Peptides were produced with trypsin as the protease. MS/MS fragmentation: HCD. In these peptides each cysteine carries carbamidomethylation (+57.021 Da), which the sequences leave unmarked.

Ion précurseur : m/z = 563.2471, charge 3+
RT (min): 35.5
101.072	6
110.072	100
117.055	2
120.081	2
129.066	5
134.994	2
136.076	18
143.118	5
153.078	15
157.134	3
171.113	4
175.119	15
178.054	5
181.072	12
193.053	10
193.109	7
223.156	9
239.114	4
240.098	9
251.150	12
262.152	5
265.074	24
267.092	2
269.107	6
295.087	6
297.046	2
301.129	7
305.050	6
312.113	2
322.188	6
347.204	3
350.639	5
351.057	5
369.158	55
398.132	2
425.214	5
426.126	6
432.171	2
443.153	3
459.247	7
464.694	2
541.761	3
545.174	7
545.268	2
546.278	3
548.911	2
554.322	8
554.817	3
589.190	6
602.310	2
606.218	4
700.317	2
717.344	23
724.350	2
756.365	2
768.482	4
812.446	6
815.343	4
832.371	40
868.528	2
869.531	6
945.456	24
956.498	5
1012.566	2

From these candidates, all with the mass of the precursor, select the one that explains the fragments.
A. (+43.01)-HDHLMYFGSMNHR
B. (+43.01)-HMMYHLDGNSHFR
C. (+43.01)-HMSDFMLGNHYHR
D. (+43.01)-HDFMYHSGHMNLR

Candidate B, (+43.01)-HMMYHLDGNSHFR. Matches among the b and y ions: 2 for A, 12 for B, 3 for C and 2 for D.

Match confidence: confident
Fragment assignments: 175.119 [y1], 322.188 [y2], 459.247 [y3], 546.278 [y4], 717.344 [y6], 832.371 [y7], 945.456 [y8], 541.761 [y9++], 181.072 [b1], 312.113 [b2], 443.153 [b3], 606.218 [b4], 700.317 [y6-NH3], 815.343 [y7-NH3], 153.078 [a1], 223.156 [int(HL-CO)], 251.150 [int(HL)], 301.129 [int(YH)], 432.171 [int(MYH)], 110.072 [imm H], 120.081 [imm F], 136.076 [imm Y]